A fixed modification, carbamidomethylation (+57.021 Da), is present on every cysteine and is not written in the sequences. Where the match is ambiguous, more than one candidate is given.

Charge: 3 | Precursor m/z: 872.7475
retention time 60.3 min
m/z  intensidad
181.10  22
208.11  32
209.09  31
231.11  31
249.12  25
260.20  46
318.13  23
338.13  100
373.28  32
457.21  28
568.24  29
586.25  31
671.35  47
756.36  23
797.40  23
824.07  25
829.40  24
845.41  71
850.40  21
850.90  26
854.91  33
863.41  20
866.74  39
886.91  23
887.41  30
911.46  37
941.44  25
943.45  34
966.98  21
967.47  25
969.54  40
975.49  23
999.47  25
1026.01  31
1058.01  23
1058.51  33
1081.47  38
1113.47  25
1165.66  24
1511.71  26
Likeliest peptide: QPEFTQLDM(ox)EM(ox)SFVQREDILK, very likely
Modified residues: oxidation on M9 and oxidation on M11 | Theoretical neutral mass: 2615.2247 Da | Explained intensity: 52% | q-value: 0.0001 | Neutral mass: 2615.221 Da
Peak identities: 208.11 is b2-18 | 209.09 is b2-17 | 260.20 is y2 | 338.13 is b3-17 | 373.28 is y3 | 586.25 is b5-17 | 797.40 is y13-64^2+ | 829.40 is y13^2+ | 854.91 is y14-64^2+ | 866.74 is precursor-18^3+ | 886.91 is y14^2+ | 887.41 is y14^2+ isotope | 911.46 is y15-64^2+ | 941.44 is b8-18 | 943.45 is y15^2+ | 1026.01 is y17-64^2+ | 1058.01 is y17^2+ | 1058.51 is y17^2+ isotope | 1113.47 is b18-18^2+

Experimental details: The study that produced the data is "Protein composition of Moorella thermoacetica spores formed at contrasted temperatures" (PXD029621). The origin of the sample is Moorella thermoacetica ATCC 39073. Recorded for this sample: strain: ATCC 39073; material: spores; treatment: sporulation at 55 °C; medium: meat liver agar; extract: total spore protein extract. For digestion, trypsin was used. Acquisition: HCD on Exactive Plus.